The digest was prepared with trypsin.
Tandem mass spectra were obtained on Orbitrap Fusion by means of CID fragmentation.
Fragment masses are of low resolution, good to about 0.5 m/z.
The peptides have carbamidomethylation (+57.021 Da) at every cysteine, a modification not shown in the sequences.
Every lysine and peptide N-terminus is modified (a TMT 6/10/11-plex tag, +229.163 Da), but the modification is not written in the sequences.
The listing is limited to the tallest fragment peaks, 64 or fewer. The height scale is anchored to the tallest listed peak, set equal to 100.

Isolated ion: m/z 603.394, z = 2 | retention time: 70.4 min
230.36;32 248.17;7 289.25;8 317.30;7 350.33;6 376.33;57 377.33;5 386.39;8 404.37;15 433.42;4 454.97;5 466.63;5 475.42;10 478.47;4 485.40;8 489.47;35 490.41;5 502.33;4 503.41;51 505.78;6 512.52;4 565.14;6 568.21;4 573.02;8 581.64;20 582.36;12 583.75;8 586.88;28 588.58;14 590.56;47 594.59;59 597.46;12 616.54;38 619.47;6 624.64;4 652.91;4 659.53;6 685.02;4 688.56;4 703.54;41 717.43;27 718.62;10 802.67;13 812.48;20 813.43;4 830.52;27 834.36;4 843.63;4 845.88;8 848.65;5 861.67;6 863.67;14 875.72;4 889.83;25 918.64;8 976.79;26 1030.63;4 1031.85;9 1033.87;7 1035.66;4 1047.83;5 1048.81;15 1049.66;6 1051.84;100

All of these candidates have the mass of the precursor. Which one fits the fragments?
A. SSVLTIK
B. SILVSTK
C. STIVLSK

SSVLTIK, candidate A.

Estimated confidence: 99%
Fragment ions: y2 489.47, y3 590.56, y4 703.54, y5 802.67, y6 889.83, b1 317.30, b2 404.37, b3 503.41, b4 616.54, b5 717.43, b6 830.52, b2-H2O 386.39, b3-H2O 485.40, a1 289.25, a3 475.42, y1 or a2 376.33, prec-H2O^2+ 594.59, y2 iso1 490.41, b5 iso1 718.62